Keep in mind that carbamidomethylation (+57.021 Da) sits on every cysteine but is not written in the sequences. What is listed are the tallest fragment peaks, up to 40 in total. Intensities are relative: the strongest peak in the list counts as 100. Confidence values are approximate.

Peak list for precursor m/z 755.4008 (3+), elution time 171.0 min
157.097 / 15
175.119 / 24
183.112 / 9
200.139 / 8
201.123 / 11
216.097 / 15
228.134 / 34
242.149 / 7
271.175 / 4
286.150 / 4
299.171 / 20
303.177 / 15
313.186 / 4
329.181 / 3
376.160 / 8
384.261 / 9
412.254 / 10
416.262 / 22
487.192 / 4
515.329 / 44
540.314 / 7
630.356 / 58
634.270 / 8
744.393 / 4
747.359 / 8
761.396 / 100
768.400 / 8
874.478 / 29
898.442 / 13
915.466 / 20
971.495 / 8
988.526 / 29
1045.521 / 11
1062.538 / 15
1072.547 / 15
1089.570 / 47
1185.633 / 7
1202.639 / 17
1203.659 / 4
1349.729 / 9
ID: GVAALQNNFFITNLMDVLQR (secure, 99%)
Modified residues: none
Formula: C101H162N28O29S
Mass error: +1.0 ppm
Intensity explained: 89%
Neutral mass: 2263.181 Da
Stretches of unproven order: G1-V2
Peak annotations:
157.097: b(2)
175.119: y(1)
200.139: a(3)
216.097: int TN
228.134: b(3)
242.149: int LQ
271.175: a(4)
286.150: y(2)-NH3
299.171: b(4)
303.177: y(2)
313.186: int ALQ
329.181: int ITN
376.160: int NNF
384.261: a(5)
412.254: b(5)
416.262: y(3)
515.329: y(4)
540.314: b(6)
630.356: y(5)
761.396: y(6)
768.400: b(8)
874.478: y(7)
898.442: b(9)-NH3
915.466: b(9)
971.495: y(8)-NH3
988.526: y(8)
1062.538: b(10)
1072.547: y(9)-NH3
1089.570: y(9)
1185.633: y(10)-NH3
1349.729: y(11)

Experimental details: Sample origin: Mus musculus. Conditions of this sample: material: whole brain lysate immunoprecipitate; treatment: anti-Gαo IP, GDP; dose: 100 µM nucleotide; extract: gel plug in-gel tryptic digest. Proteolytic enzyme: trypsin. Which instrument? Q Exactive Plus.